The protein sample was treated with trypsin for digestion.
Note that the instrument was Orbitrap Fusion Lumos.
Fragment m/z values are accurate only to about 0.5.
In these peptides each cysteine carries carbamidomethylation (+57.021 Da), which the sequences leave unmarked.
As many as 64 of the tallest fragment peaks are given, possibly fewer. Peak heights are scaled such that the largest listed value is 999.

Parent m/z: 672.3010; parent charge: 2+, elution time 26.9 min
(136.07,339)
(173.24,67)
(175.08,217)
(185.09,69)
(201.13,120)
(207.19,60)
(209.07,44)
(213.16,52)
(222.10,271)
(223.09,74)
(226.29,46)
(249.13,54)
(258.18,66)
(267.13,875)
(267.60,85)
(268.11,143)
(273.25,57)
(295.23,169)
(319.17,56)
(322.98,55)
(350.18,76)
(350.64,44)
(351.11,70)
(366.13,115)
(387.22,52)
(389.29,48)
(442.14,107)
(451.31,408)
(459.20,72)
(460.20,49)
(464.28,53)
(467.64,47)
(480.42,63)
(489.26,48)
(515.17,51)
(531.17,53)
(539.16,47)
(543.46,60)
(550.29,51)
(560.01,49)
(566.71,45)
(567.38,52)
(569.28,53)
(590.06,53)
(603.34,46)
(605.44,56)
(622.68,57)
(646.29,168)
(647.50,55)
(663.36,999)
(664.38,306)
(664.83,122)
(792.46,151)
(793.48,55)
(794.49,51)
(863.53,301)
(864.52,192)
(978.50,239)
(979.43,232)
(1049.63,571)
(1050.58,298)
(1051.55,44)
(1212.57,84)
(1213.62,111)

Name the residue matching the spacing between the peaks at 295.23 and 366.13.
The interval measures 70.90 and matches alanine (A), residue mass 71.04.

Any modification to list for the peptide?
None.

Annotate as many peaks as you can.
| m/z | ion |
|---|---|
| 175.08 | y1 +R |
| 451.31 | y3 +YL |
| 792.46 | y6 +EPD |
| 863.53 | y7 +A |
| 978.50 | y8 +D |
| 1049.63 | y9 +A |
| 1212.57 | y10 +Y |
| 295.23 | b2 +MY |
| 366.13 | b3 +A |
| 646.29 | y5-NH3 |
| 267.13 | a2 |
| 136.07 | immonium Y |
| 793.48 | y6 13C |
| 864.52 | y7 13C |
| 1050.58 | y9 13C |

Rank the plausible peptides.
MYADAEPDYLR
ID confidence: confident, 99%
Alternative assignments: none close

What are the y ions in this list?
y1, y3, y6, y7, y8, y9 and y10.

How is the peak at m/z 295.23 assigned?
The signal at m/z 295.23 is annotated b2: the first 2 residues (MY), charge 1+.